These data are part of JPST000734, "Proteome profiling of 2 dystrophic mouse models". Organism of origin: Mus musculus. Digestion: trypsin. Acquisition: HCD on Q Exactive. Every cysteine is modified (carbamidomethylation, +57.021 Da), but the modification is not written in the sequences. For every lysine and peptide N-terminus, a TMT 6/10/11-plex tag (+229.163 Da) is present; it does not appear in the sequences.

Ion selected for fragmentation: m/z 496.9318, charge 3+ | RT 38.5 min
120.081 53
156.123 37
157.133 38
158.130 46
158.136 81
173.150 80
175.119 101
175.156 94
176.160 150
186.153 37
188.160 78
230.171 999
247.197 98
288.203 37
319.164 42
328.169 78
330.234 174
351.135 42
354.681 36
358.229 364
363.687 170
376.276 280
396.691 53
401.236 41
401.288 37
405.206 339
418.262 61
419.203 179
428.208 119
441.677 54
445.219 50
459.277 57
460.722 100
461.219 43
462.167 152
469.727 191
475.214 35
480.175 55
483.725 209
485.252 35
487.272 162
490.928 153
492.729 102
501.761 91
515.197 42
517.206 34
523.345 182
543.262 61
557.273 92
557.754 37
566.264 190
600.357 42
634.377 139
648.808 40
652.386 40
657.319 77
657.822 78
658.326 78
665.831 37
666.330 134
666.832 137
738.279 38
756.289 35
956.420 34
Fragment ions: none made
Match: unknown